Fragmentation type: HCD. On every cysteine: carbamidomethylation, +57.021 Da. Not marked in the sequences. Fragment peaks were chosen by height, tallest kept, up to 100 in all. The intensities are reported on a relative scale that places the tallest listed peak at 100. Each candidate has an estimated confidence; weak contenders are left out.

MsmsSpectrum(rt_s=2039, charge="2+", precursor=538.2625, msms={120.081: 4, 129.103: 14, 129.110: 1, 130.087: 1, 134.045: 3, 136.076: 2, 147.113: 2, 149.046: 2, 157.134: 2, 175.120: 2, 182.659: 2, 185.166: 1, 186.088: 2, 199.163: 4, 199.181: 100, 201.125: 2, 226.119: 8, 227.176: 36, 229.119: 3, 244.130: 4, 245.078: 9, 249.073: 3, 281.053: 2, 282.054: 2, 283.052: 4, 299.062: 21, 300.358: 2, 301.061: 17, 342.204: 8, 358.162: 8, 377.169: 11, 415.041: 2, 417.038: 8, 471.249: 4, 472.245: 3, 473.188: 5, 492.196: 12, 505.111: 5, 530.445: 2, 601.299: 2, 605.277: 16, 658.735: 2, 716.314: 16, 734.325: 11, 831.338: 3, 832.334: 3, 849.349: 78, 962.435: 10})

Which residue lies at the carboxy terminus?
D, aspartate.

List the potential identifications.
ILDELDKDD
Estimated confidence: secure

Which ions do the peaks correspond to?
134.045 y1+
199.181 a2+
201.125 internal LD-CO
227.176 b2+
229.119 internal LD
244.130 internal DK
245.078 internal DE
249.073 y2+
342.204 b3+
358.162 internal LDE
377.169 y3+
471.249 b4+
472.245 internal LDKD
473.188 internal DELD
492.196 y4+
605.277 y5+
716.314 y6-H2O+
734.325 y6+
831.338 y7-H2O+
832.334 y7-NH3+
849.349 y7+
962.435 y8+

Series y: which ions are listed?
y1, y2, y3, y4, y5, y6, y7 and y8.

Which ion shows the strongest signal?
m/z 199.181 is identified as a2+, representing the first 2 residues (IL), charge 1+, minus CO.